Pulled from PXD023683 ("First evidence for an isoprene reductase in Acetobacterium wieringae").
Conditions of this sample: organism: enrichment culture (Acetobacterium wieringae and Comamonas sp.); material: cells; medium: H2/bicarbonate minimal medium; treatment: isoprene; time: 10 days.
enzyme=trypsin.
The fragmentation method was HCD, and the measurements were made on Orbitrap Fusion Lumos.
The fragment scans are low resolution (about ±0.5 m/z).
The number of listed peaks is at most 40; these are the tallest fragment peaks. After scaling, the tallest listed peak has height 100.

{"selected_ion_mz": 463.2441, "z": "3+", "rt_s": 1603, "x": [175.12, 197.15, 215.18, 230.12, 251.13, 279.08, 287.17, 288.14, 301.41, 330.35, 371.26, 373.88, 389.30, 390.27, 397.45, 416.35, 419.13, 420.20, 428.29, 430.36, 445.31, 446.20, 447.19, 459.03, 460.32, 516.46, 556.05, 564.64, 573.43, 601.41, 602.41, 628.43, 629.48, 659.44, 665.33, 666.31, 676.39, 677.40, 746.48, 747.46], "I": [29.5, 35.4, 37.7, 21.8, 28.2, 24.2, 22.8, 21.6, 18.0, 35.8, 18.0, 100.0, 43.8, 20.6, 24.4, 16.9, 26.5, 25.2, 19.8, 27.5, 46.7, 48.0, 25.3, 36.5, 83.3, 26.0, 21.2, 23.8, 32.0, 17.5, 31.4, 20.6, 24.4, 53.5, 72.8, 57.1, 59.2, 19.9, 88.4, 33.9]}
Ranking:
1. ELNDGLSGGEIKR	0.99
Modifications: none | Chemical formula: C57H98N18O22 | Monoisotopic mass: 1386.7103 Da | Mass error: +0.1 ppm | Bonds covered: 9 of 12 | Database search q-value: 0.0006 | Observed mass: 1386.710 Da | Order taken from the database: E1-L2, G9-E10, I11-K12
Marked peaks: y7^2 = 373.88, y7 = 746.48, y6 = 659.44, a2 = 215.18, y9^2 = 459.03, y6^2 = 330.35, y7 M+1 = 747.46, y11^2 = 573.43, y5 = 602.41, y1 = 175.12, y8^2 = 430.36, y10^2 = 516.46, y3 = 416.35